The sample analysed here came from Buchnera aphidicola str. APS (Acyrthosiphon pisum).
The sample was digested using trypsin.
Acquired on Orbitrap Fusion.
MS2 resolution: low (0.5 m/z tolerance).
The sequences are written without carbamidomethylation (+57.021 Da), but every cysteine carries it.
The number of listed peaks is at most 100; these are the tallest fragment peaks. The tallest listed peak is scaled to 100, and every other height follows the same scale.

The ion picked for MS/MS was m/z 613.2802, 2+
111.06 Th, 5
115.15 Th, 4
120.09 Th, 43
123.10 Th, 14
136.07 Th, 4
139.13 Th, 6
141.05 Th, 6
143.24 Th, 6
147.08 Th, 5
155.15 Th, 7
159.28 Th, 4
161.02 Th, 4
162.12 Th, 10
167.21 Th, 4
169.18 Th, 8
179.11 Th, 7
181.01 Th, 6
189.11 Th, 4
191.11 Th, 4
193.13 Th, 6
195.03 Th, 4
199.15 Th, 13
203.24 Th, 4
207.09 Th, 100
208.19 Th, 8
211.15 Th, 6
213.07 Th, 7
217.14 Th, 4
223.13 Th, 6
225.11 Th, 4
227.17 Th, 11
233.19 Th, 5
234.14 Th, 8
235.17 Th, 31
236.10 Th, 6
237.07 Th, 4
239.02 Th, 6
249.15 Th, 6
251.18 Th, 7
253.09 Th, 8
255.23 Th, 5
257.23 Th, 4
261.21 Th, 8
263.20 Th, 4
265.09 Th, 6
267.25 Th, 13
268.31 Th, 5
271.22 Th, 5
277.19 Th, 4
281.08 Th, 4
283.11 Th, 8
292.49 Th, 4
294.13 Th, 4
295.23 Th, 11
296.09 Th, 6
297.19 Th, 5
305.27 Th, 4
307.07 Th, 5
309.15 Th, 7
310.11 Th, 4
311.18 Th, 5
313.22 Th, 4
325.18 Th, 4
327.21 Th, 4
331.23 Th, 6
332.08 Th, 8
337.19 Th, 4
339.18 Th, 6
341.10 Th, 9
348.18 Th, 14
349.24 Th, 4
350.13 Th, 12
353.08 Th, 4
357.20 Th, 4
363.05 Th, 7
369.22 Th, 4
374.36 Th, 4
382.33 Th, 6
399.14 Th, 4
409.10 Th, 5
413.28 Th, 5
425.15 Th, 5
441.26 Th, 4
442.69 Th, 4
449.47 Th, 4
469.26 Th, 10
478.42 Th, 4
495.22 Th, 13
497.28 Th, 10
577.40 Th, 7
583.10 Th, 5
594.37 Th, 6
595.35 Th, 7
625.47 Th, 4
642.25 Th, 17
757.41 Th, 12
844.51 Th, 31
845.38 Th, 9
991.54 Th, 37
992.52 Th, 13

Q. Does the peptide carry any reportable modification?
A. Nope.

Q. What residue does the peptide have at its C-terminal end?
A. Lysine [K].

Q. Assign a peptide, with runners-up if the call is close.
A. SFFSDFFNSK
Est. probability: 99%

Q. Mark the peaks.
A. 120.09 immonium F | 147.08 y(1) | 207.09 a(2) | 234.14 y(2) | 235.17 b(2) | 331.23 y(3)-17 | 348.18 y(3) | 382.33 b(3) | 441.26 a(4) | 469.26 b(4) | 495.22 y(4) | 642.25 y(5) | 757.41 y(6) | 844.51 y(7) | 845.38 y(7)+i | 991.54 y(8)

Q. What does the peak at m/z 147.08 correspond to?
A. That's y(1) at m/z 147.08, in other words the last residue (K), charge 1+.

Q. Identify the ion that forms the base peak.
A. That's a(2) at m/z 207.09, in other words the first 2 residues (SF), charge 1+, minus CO.

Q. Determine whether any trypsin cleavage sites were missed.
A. The peptide contains none.

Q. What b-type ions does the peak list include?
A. b2, b3 and b4.